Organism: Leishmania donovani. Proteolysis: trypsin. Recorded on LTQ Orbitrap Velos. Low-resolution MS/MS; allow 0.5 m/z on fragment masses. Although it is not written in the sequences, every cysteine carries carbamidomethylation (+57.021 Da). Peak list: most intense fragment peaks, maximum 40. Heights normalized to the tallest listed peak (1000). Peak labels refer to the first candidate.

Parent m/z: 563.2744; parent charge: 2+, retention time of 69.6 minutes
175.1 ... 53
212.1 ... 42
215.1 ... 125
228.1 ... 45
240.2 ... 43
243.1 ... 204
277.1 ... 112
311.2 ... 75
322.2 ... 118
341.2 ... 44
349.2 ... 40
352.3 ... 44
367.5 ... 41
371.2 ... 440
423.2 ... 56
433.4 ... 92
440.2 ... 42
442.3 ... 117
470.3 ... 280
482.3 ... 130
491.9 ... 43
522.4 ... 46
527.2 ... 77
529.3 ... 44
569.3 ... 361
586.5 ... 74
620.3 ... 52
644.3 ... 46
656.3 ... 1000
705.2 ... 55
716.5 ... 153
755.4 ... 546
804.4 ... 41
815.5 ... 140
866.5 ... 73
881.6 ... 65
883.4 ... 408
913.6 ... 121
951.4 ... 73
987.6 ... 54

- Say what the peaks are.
  656.3 = y(5), 755.4 = y(6), 371.2 = b(3), 883.4 = y(7), 569.3 = y(4), 470.3 = b(4), 243.1 = b(2), 482.3 = y(3), 215.1 = a(2), 322.2 = y(2), 442.3 = y(7)(2+) or a(4), 433.4 = y(7)-18(2+), 866.5 = y(7)-17, 951.4 = b(8), 175.1 = y(1), 644.3 = b(6), 529.3 = a(5), 804.4 = b(7)

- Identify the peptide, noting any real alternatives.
  LEQVSSCFR
Estimated probability: 99%
Alternatives: n/a